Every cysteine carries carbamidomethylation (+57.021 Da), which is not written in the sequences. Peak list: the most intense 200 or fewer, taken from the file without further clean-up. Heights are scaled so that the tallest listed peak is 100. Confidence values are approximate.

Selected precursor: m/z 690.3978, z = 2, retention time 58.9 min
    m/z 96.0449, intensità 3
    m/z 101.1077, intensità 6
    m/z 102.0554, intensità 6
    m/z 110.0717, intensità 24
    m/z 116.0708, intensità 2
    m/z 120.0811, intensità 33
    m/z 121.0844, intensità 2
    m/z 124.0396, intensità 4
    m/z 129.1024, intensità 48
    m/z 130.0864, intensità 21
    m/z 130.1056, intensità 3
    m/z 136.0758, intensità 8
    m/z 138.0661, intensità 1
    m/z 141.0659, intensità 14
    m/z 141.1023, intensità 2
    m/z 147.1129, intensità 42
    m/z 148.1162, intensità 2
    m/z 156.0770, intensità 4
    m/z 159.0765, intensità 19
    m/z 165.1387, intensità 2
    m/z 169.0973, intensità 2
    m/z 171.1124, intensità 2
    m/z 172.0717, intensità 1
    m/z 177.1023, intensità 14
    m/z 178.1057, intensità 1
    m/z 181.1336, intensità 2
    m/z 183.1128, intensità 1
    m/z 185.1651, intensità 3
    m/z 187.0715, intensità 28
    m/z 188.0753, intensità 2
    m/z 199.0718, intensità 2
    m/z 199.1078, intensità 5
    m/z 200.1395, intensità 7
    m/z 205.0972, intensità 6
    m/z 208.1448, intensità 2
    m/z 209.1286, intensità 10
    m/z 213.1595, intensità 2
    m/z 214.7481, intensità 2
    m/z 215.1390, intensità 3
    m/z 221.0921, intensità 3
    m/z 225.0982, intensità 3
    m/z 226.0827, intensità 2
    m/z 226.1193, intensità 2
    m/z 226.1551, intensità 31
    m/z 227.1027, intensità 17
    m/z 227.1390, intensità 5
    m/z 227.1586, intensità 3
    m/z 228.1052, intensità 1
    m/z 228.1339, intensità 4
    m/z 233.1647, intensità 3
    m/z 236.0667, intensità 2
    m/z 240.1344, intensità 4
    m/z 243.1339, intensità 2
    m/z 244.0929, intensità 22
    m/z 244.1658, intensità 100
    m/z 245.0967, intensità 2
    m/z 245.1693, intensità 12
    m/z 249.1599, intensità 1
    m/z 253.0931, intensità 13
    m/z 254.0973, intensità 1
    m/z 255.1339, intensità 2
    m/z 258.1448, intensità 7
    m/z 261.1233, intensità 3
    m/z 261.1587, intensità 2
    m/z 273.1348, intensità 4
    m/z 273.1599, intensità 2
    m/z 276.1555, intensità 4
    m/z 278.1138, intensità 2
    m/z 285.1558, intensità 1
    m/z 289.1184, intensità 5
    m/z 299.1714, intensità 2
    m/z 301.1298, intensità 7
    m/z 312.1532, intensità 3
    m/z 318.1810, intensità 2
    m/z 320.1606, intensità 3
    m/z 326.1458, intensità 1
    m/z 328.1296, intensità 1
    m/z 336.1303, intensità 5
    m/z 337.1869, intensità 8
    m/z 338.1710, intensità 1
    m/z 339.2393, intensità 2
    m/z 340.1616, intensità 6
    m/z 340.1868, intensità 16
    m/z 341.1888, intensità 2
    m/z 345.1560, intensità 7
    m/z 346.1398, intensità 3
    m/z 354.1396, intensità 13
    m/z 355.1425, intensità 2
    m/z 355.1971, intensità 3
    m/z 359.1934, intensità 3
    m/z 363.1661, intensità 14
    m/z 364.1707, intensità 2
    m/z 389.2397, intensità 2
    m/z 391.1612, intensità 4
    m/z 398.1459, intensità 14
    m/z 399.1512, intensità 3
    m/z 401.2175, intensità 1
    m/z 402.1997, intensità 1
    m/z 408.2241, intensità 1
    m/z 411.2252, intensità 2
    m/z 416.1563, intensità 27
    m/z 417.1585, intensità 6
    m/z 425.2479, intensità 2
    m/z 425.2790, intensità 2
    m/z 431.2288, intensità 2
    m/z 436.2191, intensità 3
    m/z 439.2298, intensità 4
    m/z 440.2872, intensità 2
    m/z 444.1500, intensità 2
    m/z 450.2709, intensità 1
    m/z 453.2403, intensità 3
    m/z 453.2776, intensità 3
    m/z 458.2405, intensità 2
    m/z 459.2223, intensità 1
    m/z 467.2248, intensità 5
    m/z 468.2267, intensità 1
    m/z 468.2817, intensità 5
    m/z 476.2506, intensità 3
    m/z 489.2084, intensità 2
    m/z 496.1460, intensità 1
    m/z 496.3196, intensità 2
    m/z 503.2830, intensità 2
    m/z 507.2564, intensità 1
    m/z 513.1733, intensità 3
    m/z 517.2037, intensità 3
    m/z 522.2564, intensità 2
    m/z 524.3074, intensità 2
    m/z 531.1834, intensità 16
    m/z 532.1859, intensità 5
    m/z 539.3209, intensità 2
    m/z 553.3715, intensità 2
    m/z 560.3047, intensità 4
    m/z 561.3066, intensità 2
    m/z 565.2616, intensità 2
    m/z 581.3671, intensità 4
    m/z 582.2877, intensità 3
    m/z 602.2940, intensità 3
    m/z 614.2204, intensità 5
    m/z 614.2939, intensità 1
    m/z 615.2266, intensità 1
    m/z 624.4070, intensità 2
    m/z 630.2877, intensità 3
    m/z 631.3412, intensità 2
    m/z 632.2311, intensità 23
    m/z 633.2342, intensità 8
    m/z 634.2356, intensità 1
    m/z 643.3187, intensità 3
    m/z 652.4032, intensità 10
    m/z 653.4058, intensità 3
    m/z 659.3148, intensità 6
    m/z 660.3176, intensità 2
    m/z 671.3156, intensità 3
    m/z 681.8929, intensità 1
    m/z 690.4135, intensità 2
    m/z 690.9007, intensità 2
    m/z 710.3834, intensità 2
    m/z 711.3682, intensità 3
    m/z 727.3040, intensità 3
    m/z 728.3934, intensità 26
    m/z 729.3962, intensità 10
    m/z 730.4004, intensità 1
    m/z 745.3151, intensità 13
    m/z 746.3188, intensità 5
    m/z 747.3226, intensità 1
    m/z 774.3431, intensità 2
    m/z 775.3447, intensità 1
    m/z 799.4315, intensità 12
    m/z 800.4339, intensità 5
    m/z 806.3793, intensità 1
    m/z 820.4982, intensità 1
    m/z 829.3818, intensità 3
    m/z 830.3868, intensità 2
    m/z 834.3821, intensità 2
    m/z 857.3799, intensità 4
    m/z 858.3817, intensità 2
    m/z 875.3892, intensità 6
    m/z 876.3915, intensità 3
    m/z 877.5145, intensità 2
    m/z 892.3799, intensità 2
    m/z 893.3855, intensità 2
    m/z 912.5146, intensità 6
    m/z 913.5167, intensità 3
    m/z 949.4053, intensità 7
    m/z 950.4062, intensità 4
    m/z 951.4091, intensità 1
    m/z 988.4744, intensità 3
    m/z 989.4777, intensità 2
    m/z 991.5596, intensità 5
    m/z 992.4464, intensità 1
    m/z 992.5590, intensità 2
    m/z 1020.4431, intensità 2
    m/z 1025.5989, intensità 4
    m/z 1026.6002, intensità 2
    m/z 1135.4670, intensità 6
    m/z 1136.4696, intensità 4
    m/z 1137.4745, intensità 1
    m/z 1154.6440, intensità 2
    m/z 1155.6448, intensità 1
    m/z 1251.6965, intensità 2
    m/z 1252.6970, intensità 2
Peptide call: KPELLAPAGNLEK - very strong
Elemental formula: C62H106N16O19; Monoisotopic mass: 1378.7820 Da; Precursor mass error: -0.7 ppm; Cleavages seen: 12 of 12; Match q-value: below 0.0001
Ion assignments: y1 = 147.11; y2 = 276.16; y3 = 389.24; y4 = 503.28; y5 = 560.30; y6 = 631.34; y7 = 728.39; y8 = 799.43; y9 = 912.51; y10 = 1025.60; y11 = 1154.64; y12 = 1251.70; b2 = 226.16; b3 = 355.20; b4 = 468.28; b5 = 581.37; b6 = 652.40; b8 = 820.50; b9 = 877.51; b10 = 991.56; y1-H2O = 129.10; y1-NH3 = 130.09; y2-H2O = 258.14; y7-H2O = 710.38; y7-NH3 = 711.37; b2-H2O = 208.14; b2-NH3 = 209.13; b3-H2O = 337.19; b3-NH3 = 338.17; b4-H2O = 450.27; a1 = 101.11; a4 = 440.29; a5 = 553.37; a6 = 624.41; int PAG = 226.12; int APA = 240.13; int GNL = 285.16; int PAGN = 340.16; int PEL = 340.19; int PELLA = 524.31; int PAGNLE = 582.29; E immonium = 102.06; y1-H2O iso1 = 130.11; y1 iso1 = 148.12; b2 iso1 = 227.16; int PEL iso1 = 341.19; y5 iso1 = 561.31; b6 iso1 = 653.41; y7 iso1 = 729.40; y7 iso2 = 730.40; y8 iso1 = 800.43; y9 iso1 = 913.52; b10 iso1 = 992.56; y10 iso1 = 1026.60; y11 iso1 = 1155.64; y12 iso1 = 1252.70
Likely also present: GEGFLTDHYDPK, charge 2, m/z 689.82; its peaks: b2 = 187.07; b3 = 244.09; y2 = 244.17; y3 = 359.19; b4 = 391.16; y4 = 522.26; y5 = 659.31; y6 = 774.34; b8 = 857.38; y7 = 875.39; y8 = 988.47; b9 = 1020.44; b10 = 1135.47

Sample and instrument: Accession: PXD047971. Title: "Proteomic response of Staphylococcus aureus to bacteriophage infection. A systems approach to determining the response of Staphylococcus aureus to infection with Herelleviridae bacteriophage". The material is from Staphylococcus aureus. Sample conditions: strain: SA191REV (sequence type 239); material: cells; medium: LB. Proteins were cut into peptides with trypsin. Mass spectrometer used: Q Exactive HF.